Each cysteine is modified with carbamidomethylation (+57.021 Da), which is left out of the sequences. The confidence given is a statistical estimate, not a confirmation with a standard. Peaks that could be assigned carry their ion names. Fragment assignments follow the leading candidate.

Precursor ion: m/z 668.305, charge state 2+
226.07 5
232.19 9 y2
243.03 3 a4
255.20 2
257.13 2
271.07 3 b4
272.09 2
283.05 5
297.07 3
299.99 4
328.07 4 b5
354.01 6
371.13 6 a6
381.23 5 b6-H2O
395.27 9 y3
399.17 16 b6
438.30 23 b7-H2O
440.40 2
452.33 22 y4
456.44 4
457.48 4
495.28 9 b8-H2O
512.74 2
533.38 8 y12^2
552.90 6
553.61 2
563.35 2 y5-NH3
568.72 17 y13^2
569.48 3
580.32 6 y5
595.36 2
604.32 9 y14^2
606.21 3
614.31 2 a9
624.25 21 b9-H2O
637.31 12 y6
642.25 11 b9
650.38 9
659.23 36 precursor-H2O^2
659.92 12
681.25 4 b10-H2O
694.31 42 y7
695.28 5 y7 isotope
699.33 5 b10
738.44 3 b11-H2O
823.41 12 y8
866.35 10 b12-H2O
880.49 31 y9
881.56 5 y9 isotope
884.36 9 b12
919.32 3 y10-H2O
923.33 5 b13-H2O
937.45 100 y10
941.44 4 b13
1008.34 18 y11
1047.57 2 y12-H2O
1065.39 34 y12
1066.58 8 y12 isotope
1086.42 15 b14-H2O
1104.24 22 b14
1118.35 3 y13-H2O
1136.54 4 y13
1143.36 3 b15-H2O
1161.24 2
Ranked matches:
* AGAAGAGGEGGQGYGR (prob. 99%)
Chemical formula: C53H82N20O21; Monoisotopic mass: 1334.5963 Da; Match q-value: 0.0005; From protein: Major ampullate spidroin 3C variant 1 (MaSp3C1, A0A8X6USJ2); Residues: 355-370

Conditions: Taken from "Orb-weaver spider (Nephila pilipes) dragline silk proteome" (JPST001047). Sampled organism(s): Nephila pilipes. Experimental condition: material: dragline silk. The proteins underwent trypsin digestion. Spectra from LTQ Orbitrap. Expect fragment mass errors of up to 0.5 m/z.